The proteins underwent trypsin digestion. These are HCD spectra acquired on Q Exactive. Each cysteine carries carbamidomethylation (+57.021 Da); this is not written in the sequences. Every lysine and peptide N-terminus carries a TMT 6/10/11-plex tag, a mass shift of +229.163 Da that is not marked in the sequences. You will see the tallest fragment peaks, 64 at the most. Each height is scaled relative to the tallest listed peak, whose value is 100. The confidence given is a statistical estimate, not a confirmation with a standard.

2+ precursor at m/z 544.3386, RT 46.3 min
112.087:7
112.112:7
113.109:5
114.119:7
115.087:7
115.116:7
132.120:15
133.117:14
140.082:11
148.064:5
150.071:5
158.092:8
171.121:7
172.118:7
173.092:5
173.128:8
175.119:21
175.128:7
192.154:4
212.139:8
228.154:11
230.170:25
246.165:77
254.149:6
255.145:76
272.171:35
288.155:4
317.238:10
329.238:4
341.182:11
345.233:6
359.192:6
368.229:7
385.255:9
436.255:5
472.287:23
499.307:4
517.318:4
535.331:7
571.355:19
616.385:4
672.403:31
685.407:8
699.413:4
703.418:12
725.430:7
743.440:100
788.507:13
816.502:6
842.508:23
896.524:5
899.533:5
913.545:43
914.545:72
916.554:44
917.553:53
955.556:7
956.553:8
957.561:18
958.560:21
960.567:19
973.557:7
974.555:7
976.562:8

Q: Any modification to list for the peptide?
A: The answer is no.

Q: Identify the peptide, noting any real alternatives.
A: VSTVSLPR (confidence 0.99)

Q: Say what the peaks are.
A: [(255.145, "y2-NH3"), (272.171, "y2"), (672.403, "y6"), (230.170, "tag ion"), (472.287, "y4"), (175.119, "y1"), (571.355, "y5"), (788.507, "a6"), (703.418, "b5"), (385.255, "y3"), (158.092, "y1-NH3"), (685.407, "b5-H2O"), (112.087, "R-NH3 immonium"), (368.229, "y3-NH3"), (535.331, "parent-H2O^2"), (816.502, "b6"), (616.385, "b4"), (517.318, "b3"), (288.155, "internal STV"), (499.307, "b3-H2O"), (329.238, "b1")]

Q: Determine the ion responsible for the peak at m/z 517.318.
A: The peak at m/z 517.318 comes from b3, that is, the first 3 residues (VST), charge 1+.

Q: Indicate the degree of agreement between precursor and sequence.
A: Theory gives m/z 544.3373; the error is then +2.4 ppm.

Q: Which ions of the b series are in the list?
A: b1, b3, b4, b5 and b6.

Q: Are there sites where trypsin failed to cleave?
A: Count: 0.